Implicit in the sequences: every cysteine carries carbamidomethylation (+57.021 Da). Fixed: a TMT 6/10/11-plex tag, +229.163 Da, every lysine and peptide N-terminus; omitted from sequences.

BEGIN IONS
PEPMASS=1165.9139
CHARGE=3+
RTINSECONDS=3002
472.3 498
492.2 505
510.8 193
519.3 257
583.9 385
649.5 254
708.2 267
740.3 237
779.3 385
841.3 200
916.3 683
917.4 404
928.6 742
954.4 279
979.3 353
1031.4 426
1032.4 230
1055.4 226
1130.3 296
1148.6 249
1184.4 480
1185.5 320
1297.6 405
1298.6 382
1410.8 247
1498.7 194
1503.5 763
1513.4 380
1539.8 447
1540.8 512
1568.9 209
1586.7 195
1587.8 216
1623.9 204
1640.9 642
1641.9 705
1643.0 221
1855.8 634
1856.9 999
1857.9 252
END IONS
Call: NQPGNTLTEILETPATAQQEVDHATDMVSR
Est. probability: 99%
Could also be: none close
Modified residues: only the fixed ones | Molecular formula: C143[13C]4H240N41[15N]O54S | Monoisotopic mass: 3494.7150 Da | Error: +1.4 ppm | Matched intensity: 75% | From protein: Ras GTPase-activating-like protein IQGAP2 (IQGAP2, Q13576) | Position in protein: 1313-1342 | Taxon: Homo sapiens | Measured neutral mass: 3494.720 Da
Peak annotations:
- b2, 472.3
- y4, 492.2
- b10++, 649.5
- y6, 708.2
- b5, 740.3
- y7, 779.3
- b6, 841.3
- y8, 916.3
- y8 isotope, 917.4
- y17++, 928.6
- b7, 954.4
- y18++, 979.3
- y9, 1031.4
- y9 isotope, 1032.4
- b8 or b18++, 1055.4
- y10, 1130.3
- b9, 1184.4
- b9 isotope, 1185.5
- b10, 1297.6
- b10 isotope, 1298.6
- b11, 1410.8
- y13-NH3, 1498.7
- b12, 1539.8
- b12 isotope, 1540.8
- y14, 1586.7
- y14 isotope, 1587.8
- b13-NH3, 1623.9
- b13, 1640.9
- b13 isotope, 1641.9
- y17, 1855.8

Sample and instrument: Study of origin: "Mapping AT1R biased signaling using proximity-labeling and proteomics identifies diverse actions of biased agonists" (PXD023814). The sample derives from Homo sapiens. Conditions of this sample: material: cells (streptavidin-enriched proximity-labeled proteins); genotype: doxycycline-inducible AT1R-APEX overexpression; extract: biotin-streptavidin enrichment; method: TMT multiplexed labeling, Orbitrap. Digestion enzyme: trypsin. Fragment ions were generated by CID. Fragment masses are of low resolution, good to about 0.5 m/z.